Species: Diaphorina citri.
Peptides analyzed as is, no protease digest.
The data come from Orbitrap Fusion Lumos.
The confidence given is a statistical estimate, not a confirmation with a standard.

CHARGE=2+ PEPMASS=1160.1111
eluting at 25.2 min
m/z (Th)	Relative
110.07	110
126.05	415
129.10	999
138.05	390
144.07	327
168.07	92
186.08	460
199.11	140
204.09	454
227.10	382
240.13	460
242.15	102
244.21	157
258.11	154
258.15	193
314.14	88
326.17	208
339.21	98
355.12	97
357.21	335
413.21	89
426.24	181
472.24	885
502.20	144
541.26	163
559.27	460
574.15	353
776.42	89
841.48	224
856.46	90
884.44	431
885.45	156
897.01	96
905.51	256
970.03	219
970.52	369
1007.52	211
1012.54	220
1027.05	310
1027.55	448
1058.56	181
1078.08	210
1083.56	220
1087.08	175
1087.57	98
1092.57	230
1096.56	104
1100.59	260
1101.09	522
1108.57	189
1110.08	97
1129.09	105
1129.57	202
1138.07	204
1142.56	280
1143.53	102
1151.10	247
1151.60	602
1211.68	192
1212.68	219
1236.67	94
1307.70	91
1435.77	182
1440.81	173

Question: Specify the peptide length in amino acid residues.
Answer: 20 amino acid residues.

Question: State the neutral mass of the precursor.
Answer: By the relation M = (m/z − 1.00728) × 2, M is 2318.208 Da.

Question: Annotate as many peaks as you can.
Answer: y8 (1007.52); y9 +T (1108.57); y10 +K (1236.67); y11 +A (1307.70); b2 +KE (258.15); b3 +V (357.21); b4 +D (472.24); b5 +S (559.27); b8 +PEV (884.44); b9 +K (1012.54); b10 +A (1083.56); b11 +K (1211.68); b13 +TK (1440.81); b15^2 +QI (841.48); b16^2 +Q (905.51); b17^2 +E (970.03); b18^2 +N (1027.05); b19^2 +F (1100.59); y19-NH3^2 (1087.57); b2-H2O (240.13); b3-H2O (339.21); b5-H2O (541.26); b14-NH3^2 (776.42); b16-NH3^2 (897.01); p-H2O^2 (1151.10); p-NH3^2 (1151.60); PE-CO internal (199.11); PE internal (227.10); QI internal (242.15); QE internal (258.11); SPE internal (314.14); PEV internal (326.17); b18^2+i (1027.55); b19^2+i (1101.09); b11+i (1212.68)

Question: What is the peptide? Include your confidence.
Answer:
#1 KEVDSPEVKAKTKQIQENFT [99%]